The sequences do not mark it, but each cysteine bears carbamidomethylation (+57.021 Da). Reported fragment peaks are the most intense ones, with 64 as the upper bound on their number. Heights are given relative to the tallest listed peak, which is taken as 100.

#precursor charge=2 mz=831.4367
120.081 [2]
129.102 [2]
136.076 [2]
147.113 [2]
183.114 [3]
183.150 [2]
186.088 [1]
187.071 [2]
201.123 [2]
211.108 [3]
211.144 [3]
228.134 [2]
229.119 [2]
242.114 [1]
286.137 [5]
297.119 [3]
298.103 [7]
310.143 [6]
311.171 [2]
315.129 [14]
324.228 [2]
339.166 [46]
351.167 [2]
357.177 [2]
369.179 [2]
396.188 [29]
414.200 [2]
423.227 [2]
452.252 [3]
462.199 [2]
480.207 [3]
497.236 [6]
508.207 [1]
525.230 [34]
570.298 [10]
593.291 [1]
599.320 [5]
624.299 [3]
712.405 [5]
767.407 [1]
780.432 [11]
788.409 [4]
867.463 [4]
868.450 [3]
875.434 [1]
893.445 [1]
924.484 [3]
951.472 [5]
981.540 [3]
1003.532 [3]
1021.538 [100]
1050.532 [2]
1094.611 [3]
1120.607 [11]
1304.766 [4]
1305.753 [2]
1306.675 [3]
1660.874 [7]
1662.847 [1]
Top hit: QVQGEVPGSPIFIM[Dioxidation]K (confidence 0.90)
Modified residues: dioxidation on M14
Monoisotopic mass: 1660.8494 Da
Precursor mass error: +5.7 ppm
Explained intensity: 80%
Bonds covered: 12 of 14
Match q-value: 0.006
Measured neutral mass: 1660.859 Da
Explained peaks:
  147.113 y1
  310.143 y2
  423.227 y3
  570.298 y4
  780.432 y6
  867.463 y7
  924.484 y8
  1021.538 y9
  1120.607 y10
  1306.675 y12
  767.407 y14²⁺
  228.134 b2
  129.102 y1-H2O
  1003.532 y9-H2O
  211.108 b2-NH3
  339.166 b3-NH3
  396.188 b4-NH3
  525.230 b5-NH3
  624.299 b6-NH3
  183.150 internal-PI-CO
  186.088 internal-QG
  187.071 internal-GE
  201.123 internal-EV-CO
  211.144 internal-PI
  229.119 internal-EV
  242.114 internal-PGS
  297.119 internal-QGE-H2O
  315.129 internal-QGE
  414.200 internal-VQGE
  452.252 internal-PGSPI
  599.320 internal-PGSPIF
  120.081 imm. F

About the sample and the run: The sample analysed here came from Arabidopsis thaliana. The sample: strain: Col-0; material: root; treatment: biotin 150 µM, 1 h; extract: streptavidin pull-down of biotinylated proteins. The protein sample was treated with trypsin for digestion. MS instrument: Q Exactive HF. The peak lists were processed by MaxQuant, which moves fragments of known charge to their 1+ m/z.